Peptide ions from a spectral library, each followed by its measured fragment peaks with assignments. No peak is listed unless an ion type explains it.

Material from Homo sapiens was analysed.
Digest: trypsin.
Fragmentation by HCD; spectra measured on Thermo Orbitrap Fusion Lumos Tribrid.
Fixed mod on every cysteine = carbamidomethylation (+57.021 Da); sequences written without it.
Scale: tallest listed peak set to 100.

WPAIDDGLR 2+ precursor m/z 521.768
    856.448, 16 <y(8)>
    759.403, 15 <y(7)>
    688.361, 18 <y(6)>
    575.270, 8 <y(5)>
    460.253, 17 <y(4)>
    345.221, 34 <y(3)>
    288.203, 48 <y(2)>
    271.177, 10 <y(2)-NH3>
    175.119, 44 <y(1)>
    159.091, 37 <imm(W)>
    158.092, 13 <y(1)-NH3>
    112.087, 6 <imm(R-NH3)>
    88.039, 17 <imm(D)>
    86.096, 100 <imm(L/I)>
Certainty: near certain, 99%

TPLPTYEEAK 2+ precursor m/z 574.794
    950.478, 8 <y(8)>
    837.396, 100 <y(7)>
    819.391, 7 <y(7)-H2O>
    740.343, 18 <y(6)>
    691.292, 13 <int. PTYEEA>
    639.297, 21 <y(5)>
    620.256, 26 <int. PTYEE>
    493.191, 4 <int. YEEA>
    491.212, 19 <int. PTYE>
    476.234, 14 <y(4)>
    422.153, 10 <int. YEE>
    419.202, 30 <y(7)++>
    362.172, 6 <int. PTY>
    347.192, 9 <y(3)>
    344.161, 8 <int. PTY-H2O>
    329.181, 10 <y(3)-H2O>
    312.191, 24 <b(3)>
    294.180, 11 <b(3)-H2O>
    293.113, 8 <int. YE>
    218.149, 20 <y(2)>
    211.143, 13 <int. PL>
    199.107, 61 <b(2)>
    183.148, 37 <int. PL-CO>
    181.097, 9 <b(2)-H2O>
    171.112, 64 <a(2)>
    147.112, 14 <y(1)>
    136.075, 16 <imm(Y)>
    130.086, 7 <y(1)-NH3>
    129.102, 10 <y(1)-H2O>
    102.054, 3 <imm(E)>
    86.096, 45 <imm(L/I)>
    84.080, 6 <imm(K-NH3)>
    84.044, 4 <imm(E-H2O)>
Certainty: near certain, 99%

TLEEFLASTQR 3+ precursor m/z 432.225
    562.294, 51 <y(5)>
    544.281, 17 <y(5)-H2O>
    491.257, 65 <y(4)>
    473.228, 11 <b(4)>
    404.226, 18 <y(3)>
    344.183, 10 <b(3)>
    303.176, 13 <y(2)>
    259.091, 21 <int. EE>
    243.133, 12 <int. LE>
    241.081, 15 <int. EE-H2O>
    215.139, 26 <b(2)>
    197.128, 11 <b(2)-H2O>
    187.144, 47 <a(2)>
    175.119, 21 <y(1)>
    120.081, 100 <imm(F)>
    102.055, 6 <imm(E)>
    101.071, 14 <imm(Q)>
Certainty: near certain, 99%

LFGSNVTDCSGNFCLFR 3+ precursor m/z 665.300
    1000.465, 41 <y(8)>
    983.442, 10 <y(8)-NH3>
    913.436, 51 <y(7)>
    896.414, 33 <y(7)-NH3>
    856.413, 40 <y(6)>
    742.369, 49 <y(5)>
    618.325, 17 <b(6)>
    595.303, 56 <y(4)>
    519.253, 13 <b(5)>
    435.271, 36 <y(3)>
    358.170, 13 <int. GSNV>
    322.187, 32 <y(2)>
    300.170, 33 <b(3)-H2O>
    261.159, 18 <b(2)>
    233.164, 38 <a(2)>
    175.119, 42 <y(1)>
    158.093, 5 <y(1)-NH3>
    133.043, 26 <imm(C(cam))>
    120.080, 100 <imm(F)>
Certainty: near certain, 99%